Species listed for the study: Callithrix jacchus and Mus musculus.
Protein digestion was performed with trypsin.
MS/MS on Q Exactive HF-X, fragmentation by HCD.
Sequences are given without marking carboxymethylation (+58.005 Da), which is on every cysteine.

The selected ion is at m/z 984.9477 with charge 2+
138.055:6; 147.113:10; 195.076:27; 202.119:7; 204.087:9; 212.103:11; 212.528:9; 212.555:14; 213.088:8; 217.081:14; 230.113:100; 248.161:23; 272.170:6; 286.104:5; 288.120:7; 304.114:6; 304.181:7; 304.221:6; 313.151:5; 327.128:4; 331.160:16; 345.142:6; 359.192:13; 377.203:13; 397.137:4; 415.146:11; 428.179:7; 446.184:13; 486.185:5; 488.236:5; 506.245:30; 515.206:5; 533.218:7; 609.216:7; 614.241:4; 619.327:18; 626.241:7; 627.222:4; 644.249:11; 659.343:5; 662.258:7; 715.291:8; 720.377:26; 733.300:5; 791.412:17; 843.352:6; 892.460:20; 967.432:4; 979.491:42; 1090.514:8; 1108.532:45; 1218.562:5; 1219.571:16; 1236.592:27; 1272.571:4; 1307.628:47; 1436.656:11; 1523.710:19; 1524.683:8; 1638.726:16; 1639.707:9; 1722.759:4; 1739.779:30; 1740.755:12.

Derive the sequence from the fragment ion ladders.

A neutral mass of 1967.881 Da follows from the precursor at m/z 984.9477 with charge 2+.

In the y series, reading runs from the C-terminus and begins at water plus a proton (19.018):
y1 147.113: +128.095 = K
y2 248.161: +101.048 = T
y3 377.203: +129.042 = E
y4 506.245: +129.042 = E
y5 619.327: +113.082 = L/I
y6 720.377: +101.050 = T
y7 791.412: +71.035 = A
y8 892.460: +101.048 = T
y9 979.491: +87.031 = S
y10 1108.532: +129.041 = E
y11 1236.592: +128.060 = Q
y12 1307.628: +71.036 = A
y13 1436.656: +129.028 = E
y15 1638.726: +202.070 = a gap consistent with A + M, or D + S
y16 1739.779: +101.053 = T
Gap between the last y ion and the whole peptide (MH+): 229.11 = a gap consistent with Q + T

b ions in order from the N-terminus, measured from a proton (1.007):
b2 230.113: +229.106 = a gap consistent with Q + T
b3 331.160: +101.047 = T
b4 446.184: +115.024 = D
b5 533.218: +87.034 = S
b6 662.258: +129.040 = E
b7 733.300: +71.042 = A

Partial sequence: [229.106]TDSEAQESTATLEETK. L is written for L/I.

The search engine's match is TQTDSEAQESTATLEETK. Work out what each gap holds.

229.106 = TQ (calculated 229.106)
The whole peptide comes to 1967.881 Da, against 1967.881 measured.

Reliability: 99%
Interpreted peaks:
  147.113 y1
  202.119 a2
  212.103 b2-H2O
  213.088 b2-NH3
  217.081 internal TD
  230.113 b2
  248.161 y2
  286.104 internal TDS-H2O
  288.120 internal SEA
  304.114 internal TDS
  313.151 b3-H2O
  327.128 internal QTD-H2O
  331.160 b3
  345.142 internal QTD
  359.192 y3-H2O
  377.203 y3
  428.179 b4-H2O
  446.184 b4
  488.236 y4-H2O
  506.245 y4
  515.206 b5-H2O
  533.218 b5
  619.327 y5
  644.249 b6-H2O
  662.258 b6
  715.291 b7-H2O
  720.377 y6
  733.300 b7
  791.412 y7
  843.352 b8-H2O
  892.460 y8
  979.491 y9
  1090.514 y10-H2O
  1108.532 y10
  1219.571 y11-NH3
  1236.592 y11
  1307.628 y12
  1436.656 y13
  1523.710 y14
  1638.726 y15
  1722.759 y16-NH3
  1739.779 y16